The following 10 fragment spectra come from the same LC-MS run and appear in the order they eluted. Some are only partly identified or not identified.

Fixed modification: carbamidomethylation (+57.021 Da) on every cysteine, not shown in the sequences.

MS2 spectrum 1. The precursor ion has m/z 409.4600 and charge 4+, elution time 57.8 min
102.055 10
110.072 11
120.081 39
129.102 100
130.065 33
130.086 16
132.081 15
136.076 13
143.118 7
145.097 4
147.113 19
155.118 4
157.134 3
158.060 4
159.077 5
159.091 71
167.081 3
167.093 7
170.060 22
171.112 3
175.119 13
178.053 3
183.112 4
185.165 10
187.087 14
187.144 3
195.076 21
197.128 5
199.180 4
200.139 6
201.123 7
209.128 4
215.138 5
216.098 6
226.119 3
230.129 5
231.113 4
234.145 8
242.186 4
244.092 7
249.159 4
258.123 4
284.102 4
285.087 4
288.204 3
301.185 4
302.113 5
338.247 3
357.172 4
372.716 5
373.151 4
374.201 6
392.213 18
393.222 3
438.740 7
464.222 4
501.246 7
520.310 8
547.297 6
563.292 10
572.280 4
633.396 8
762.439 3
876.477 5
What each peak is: y1 = 147.11, y2 = 234.15, y4 = 392.21, y5 = 520.31, y6 = 633.40, y7 = 762.44, y8 = 876.48, y8++ = 438.74, b2 = 200.14, b4 = 501.25, b5 = 572.28, y1-H2O = 129.10, y1-NH3 = 130.09, y3-H2O++ = 159.09, y4-H2O = 374.20, y7-H2O++ = 372.72, b2-NH3 = 183.11, internal-WDA = 373.15, E immonium = 102.06
Sequence: AKWDAWNELKGTSK with an M+1 precursor - 0.45 / AKWDAWN(deam)ELKGTSK - 0.45
A deamidated peptide is hard to tell from a heavier isotope of the unmodified one.

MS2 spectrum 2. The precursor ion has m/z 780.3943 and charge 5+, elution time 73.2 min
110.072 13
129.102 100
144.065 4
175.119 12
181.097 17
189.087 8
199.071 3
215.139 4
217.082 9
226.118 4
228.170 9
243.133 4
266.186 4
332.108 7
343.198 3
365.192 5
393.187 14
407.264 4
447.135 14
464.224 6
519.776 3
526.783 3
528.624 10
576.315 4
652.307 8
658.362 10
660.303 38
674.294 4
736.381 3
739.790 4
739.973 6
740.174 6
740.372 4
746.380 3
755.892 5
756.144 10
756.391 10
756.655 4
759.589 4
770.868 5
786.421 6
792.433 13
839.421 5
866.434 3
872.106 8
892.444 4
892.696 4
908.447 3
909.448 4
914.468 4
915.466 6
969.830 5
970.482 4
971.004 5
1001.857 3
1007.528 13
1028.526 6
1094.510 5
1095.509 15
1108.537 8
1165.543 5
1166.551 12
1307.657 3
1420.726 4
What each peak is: y1 = 175.12, y6 = 658.36, y7 = 786.42, y8 = 915.47, y14++ = 792.43, y14+++ = 528.62, y16++ = 914.47, y17++ = 971.00, y18++ = 1028.53, y19++ = 1108.54, y23++ = 1307.66, y23+++ = 872.11, y25++ = 1420.73, b8++ = 464.22
Sequence: (carb)-VKDTEDVPMILVGNKCDLEDERVVGKEQGQNLAR - 0.90

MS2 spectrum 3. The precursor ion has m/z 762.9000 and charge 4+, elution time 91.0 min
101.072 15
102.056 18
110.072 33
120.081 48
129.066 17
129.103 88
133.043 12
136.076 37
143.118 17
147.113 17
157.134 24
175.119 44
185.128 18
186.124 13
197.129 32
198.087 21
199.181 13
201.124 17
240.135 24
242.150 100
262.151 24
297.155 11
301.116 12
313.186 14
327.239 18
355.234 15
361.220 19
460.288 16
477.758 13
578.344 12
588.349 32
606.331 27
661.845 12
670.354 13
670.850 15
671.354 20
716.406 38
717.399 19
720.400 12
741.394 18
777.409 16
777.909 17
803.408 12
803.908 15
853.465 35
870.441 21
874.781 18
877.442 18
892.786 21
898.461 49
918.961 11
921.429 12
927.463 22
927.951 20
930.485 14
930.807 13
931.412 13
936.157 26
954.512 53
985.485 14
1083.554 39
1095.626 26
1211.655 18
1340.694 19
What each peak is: y1 = 175.12, y2 = 262.15, y3 = 361.22, y4 = 460.29, y5 = 588.35, y6 = 716.41, y7 = 853.47, y8 = 954.51, y8++ = 477.76, y9 = 1083.55, y10 = 1211.66, y10++ = 606.33, y11 = 1340.69, y11++ = 670.85, y13++ = 777.41, y15++ = 870.44, y16++ = 927.95, b2 = 129.07, b3 = 242.15, b4 = 355.23, b11 = 1095.63, y11-H2O++ = 661.85, a2 = 101.07, a4 = 327.24, internal-LA-CO = 157.13, internal-LA = 185.13, internal-GEN = 301.12, E immonium = 102.06, H immonium = 110.07, y11++ 13C = 671.35, y13++ 13C = 777.91
Sequence: AGLLAGDRLVEVN(deam)GENVEKETHQQVVSR - 0.95

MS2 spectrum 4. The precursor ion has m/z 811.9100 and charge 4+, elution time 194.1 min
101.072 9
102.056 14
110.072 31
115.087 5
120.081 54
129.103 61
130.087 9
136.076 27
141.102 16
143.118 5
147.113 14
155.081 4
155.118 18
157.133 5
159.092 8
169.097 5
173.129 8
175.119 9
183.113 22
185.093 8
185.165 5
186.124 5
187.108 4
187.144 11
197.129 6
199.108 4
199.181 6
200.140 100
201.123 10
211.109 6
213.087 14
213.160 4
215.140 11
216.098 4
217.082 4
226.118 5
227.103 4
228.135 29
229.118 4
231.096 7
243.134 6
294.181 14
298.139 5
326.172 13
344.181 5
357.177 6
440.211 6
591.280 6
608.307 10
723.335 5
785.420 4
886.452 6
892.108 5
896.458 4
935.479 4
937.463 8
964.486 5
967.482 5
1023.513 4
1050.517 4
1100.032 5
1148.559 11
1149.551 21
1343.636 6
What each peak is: y1 = 147.11, y2 = 294.18, y5 = 608.31, y6 = 723.34, y8 = 937.46, y10 = 1149.55, y12 = 1343.64, y17++ = 967.48, y19++ = 1100.03, y23+++ = 892.11, b2 = 228.14, b3 = 357.18, y1-H2O = 129.10, y1-NH3 = 130.09, y5-NH3 = 591.28, b2-NH3 = 211.11, b4-H2O = 440.21, b15-NH3++ = 886.45, a2 = 200.14, internal-SV-H2O = 169.10, internal-PD-CO = 185.09, internal-SV = 187.11, internal-TI-CO = 187.14, internal-TI-H2O = 197.13, internal-LN(deam)-CO = 201.12, internal-PD = 213.09, internal-TI = 215.14, internal-NT = 216.10, internal-DT = 217.08, internal-LN(deam) = 229.12, internal-ET = 231.10, internal-IE = 243.13, internal-IET-H2O = 326.17, internal-IET = 344.18, Q immonium = 101.07, E immonium = 102.06, H immonium = 110.07, F immonium = 120.08, Y immonium = 136.08
Sequence: NIETIINTFHQYSVKLGHPDTLN(deam)QGEFK - 0.85

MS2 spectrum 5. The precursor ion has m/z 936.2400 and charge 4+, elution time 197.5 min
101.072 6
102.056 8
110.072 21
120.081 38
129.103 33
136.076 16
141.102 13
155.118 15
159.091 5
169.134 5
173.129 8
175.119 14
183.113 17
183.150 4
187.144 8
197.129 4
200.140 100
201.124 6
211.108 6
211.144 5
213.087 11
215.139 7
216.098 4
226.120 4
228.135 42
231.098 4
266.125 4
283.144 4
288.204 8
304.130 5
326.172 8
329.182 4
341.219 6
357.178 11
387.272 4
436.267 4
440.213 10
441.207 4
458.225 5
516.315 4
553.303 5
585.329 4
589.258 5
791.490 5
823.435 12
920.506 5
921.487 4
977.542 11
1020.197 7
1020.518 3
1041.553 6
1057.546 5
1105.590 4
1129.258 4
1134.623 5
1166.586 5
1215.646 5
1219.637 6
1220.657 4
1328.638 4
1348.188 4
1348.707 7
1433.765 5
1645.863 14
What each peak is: y1 = 175.12, y3 = 387.27, y4 = 516.32, y6 = 791.49, y7 = 920.51, y8 = 977.54, y9 = 1105.59, y9++ = 553.30, y10 = 1219.64, y12 = 1433.77, y14 = 1645.86, y14++ = 823.44, y21++ = 1215.65, y23++ = 1348.19, y27+++ = 1057.55, b2 = 228.14, b3 = 357.18, b4 = 458.23, b2-NH3 = 211.11, b4-H2O = 440.21, b10-NH3 = 1166.59, a2 = 200.14, a3 = 329.18, internal-TI-CO = 187.14, internal-TI-H2O = 197.13, internal-PD = 213.09, internal-TI = 215.14, internal-NT = 216.10, internal-ET = 231.10, internal-HQ = 266.13, internal-IIN = 341.22, internal-KLGH = 436.27, Q immonium = 101.07, E immonium = 102.06, H immonium = 110.07, F immonium = 120.08, Y immonium = 136.08
Sequence: NIETIINTFHQYSVKLGHPDTLNQGEFKELVR with an M+1 precursor - 0.75 / NIETIIN(deam)TFHQYSVKLGHPDTLNQGEFKELVR - 0.05 / NIETIINTFHQ(deam)YSVKLGHPDTLNQGEFKELVR - 0.05

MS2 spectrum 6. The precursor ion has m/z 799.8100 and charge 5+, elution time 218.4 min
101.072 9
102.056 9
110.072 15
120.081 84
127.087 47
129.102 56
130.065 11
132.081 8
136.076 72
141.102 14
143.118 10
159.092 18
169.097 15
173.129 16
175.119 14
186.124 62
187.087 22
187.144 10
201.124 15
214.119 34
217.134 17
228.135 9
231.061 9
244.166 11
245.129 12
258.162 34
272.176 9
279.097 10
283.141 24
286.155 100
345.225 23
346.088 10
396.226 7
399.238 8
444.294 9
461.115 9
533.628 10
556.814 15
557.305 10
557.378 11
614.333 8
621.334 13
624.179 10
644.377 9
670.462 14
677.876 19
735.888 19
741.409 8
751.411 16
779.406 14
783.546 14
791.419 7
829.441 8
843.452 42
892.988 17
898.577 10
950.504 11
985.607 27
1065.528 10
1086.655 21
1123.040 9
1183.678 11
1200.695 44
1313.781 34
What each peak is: y9++ = 556.81, y10++ = 621.33, y11++ = 677.88, y12++ = 751.41, y13+++ = 533.63, y14++ = 843.45, y15++ = 892.99, y16++ = 950.50, y18++ = 1065.53, y19++ = 1123.04, b2 = 214.12, y1-H2O = 129.10, y13-NH3++ = 791.42, b3-H2O = 283.14, b4-H2O = 396.23, a2 = 186.12, internal-DDD = 346.09, internal-DDDD = 461.12, Q immonium = 101.07, E immonium = 102.06, F immonium = 120.08, Y immonium = 136.08
Sequence: NVSIGIVGKDLEFTIYDDDDVSPFLEGLEERPQRK with an M+1 precursor - 0.90

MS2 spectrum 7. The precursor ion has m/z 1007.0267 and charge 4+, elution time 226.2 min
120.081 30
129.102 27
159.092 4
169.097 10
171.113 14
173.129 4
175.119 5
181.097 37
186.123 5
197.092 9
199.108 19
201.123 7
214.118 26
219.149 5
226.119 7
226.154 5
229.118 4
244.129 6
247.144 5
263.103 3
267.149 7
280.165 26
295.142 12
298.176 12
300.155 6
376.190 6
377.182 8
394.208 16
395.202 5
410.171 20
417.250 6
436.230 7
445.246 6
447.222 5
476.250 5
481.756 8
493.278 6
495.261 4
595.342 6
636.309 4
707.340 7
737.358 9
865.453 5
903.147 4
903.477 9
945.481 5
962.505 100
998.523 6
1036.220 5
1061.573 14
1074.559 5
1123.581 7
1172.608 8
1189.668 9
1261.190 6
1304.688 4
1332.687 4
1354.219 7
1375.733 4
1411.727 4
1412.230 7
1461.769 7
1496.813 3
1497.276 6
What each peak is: y1 = 175.12, y3 = 436.23, y5 = 636.31, y6 = 737.36, y7 = 865.45, y8 = 962.51, y8++ = 481.76, y9 = 1061.57, y10 = 1189.67, y10++ = 595.34, y11 = 1304.69, y12 = 1375.73, y22++ = 1261.19, y24++ = 1354.22, y24+++ = 903.15, y25++ = 1411.73, b2 = 214.12, y8-NH3 = 945.48, b2-NH3 = 197.09, b4-H2O = 394.21, b5-H2O = 493.28, a2 = 186.12, internal-AV = 171.11, internal-TV-CO = 173.13, internal-PT-H2O = 181.10, internal-PT = 199.11, internal-TV = 201.12, internal-VF-CO = 219.15, internal-PK = 226.15, internal-DI = 229.12, internal-DK = 244.13, internal-VF = 247.14, internal-FD = 263.10, internal-FF-CO = 267.15, internal-PTV-H2O = 280.17, internal-FF = 295.14, internal-PTV = 298.18, internal-DIA = 300.16, internal-FFD = 410.17, internal-PTVF = 445.25, internal-FDIA = 447.22, internal-TVFF = 495.26, internal-PTVFFD = 707.34, F immonium = 120.08, y24+++ 13C = 903.48, y25++ 13C = 1412.23
Sequence: VNPTVFFDIAVDGEPLGRVSFELFADKVPKTAENFR - 0.90

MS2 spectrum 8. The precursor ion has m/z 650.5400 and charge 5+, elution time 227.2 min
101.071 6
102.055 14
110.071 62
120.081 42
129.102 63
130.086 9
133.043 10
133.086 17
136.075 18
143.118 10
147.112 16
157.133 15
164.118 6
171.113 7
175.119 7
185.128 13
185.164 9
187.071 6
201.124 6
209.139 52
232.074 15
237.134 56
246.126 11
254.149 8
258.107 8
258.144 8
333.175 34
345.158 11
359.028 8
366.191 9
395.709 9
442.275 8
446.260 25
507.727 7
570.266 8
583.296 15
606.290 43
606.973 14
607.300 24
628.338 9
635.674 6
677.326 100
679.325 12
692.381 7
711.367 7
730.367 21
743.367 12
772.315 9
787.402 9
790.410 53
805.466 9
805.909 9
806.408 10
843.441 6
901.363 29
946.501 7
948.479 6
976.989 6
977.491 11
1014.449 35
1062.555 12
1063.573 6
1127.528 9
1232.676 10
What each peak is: y1 = 147.11, y3 = 333.18, y4 = 446.26, y5 = 606.29, y6 = 677.33, y7 = 790.41, y7++ = 395.71, y9 = 946.50, b2 = 237.13, b5 = 570.27, b8 = 901.36, b9 = 1014.45, b9++ = 507.73, b10 = 1127.53, b15++ = 805.91, b16+++ = 583.30, b17+++ = 606.97, b20+++ = 711.37, b21+++ = 730.37, y1-H2O = 129.10, y1-NH3 = 130.09, y2-H2O = 258.14, b3-H2O = 366.19, a2 = 209.14, internal-IG-CO = 143.12, internal-AL-CO = 157.13, internal-IG = 171.11, internal-AL = 185.13, internal-GE = 187.07, internal-AC = 232.07, internal-AEG = 258.11, internal-IAC = 345.16, Q immonium = 101.07, E immonium = 102.06, H immonium = 110.07, F immonium = 120.08, C(cam) immonium = 133.04, b15++ 13C = 806.41
Sequence: HVFGESDELIGQKVAHALAEGLGVIACIGEK with an M+1 precursor - 0.80 / HVFGESDELIGQ(deam)KVAHALAEGLGVIACIGEK - 0.10
A deamidated peptide is hard to tell from a heavier isotope of the unmodified one.

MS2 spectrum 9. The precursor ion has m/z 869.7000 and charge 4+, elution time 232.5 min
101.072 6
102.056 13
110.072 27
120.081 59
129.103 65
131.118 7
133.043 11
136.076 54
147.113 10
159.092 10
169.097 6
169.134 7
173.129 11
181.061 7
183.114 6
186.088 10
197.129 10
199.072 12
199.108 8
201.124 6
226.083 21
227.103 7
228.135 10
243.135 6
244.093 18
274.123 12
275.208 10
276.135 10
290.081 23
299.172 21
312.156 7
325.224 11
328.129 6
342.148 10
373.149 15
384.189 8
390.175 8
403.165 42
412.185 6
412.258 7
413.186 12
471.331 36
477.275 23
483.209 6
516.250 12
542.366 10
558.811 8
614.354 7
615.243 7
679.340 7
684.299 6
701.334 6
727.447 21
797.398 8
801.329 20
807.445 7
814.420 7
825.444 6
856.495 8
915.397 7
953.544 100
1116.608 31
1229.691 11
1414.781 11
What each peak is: y1 = 147.11, y2 = 275.21, y4 = 471.33, y5 = 542.37, y7 = 727.45, y8 = 856.50, y9 = 953.54, y9++ = 477.28, y10 = 1116.61, y10++ = 558.81, y11 = 1229.69, y13 = 1414.78, b2 = 244.09, y1-H2O = 129.10, b2-H2O = 226.08, b3-H2O = 373.15, b6-H2O = 801.33, b7-NH3 = 915.40, a1 = 102.06, internal-AP = 169.10, internal-PV-CO = 169.13, internal-TV-CO = 173.13, internal-TV-H2O = 183.11, internal-NA = 186.09, internal-PV = 197.13, internal-PE-CO = 199.11, internal-TV = 201.12, internal-PE = 227.10, internal-IN = 228.14, internal-EL = 243.14, internal-LC = 274.12, internal-FQ = 276.14, internal-CE = 290.08, internal-INA = 299.17, internal-PVK = 325.22, internal-NFQ = 390.18, internal-LCE = 403.17, internal-PEGQ = 412.19, internal-LINA = 412.26, internal-LCEL = 516.25, Q immonium = 101.07, F immonium = 120.08, C(cam) immonium = 133.04, Y immonium = 136.08, W immonium = 159.09
Sequence: ENFQNWLKDGTVLCELINALYPEGQAPVKK with an M+1 precursor - 0.90

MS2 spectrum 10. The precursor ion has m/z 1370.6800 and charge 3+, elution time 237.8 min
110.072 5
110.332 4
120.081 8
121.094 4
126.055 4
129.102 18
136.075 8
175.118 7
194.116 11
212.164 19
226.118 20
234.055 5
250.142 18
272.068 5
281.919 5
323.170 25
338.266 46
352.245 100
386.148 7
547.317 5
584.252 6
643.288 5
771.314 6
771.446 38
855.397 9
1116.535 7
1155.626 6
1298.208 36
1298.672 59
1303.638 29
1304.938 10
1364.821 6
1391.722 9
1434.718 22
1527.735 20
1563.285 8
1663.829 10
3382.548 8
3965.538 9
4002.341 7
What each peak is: y1 = 175.12, y5 = 547.32, y13++ = 771.45, y26++ = 1434.72, y28++ = 1563.29, y35+++ = 1303.64, internal-PPQ = 323.17, internal-PQC = 386.15, F immonium = 120.08, Y immonium = 136.08
Sequence: AEPPQCTSLAWSADGQTLFAGYTDNLVRVWQVTIGTR with an M+1 precursor - 0.55

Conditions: Sample from Homo sapiens. Sample details: material: peripheral blood mononuclear cells; treatment: untreated control; extract: cytoplasmic proteins; method: LC-MS/MS, Q Exactive. The peptides come from proteins digested with trypsin. Frag. method: HCD.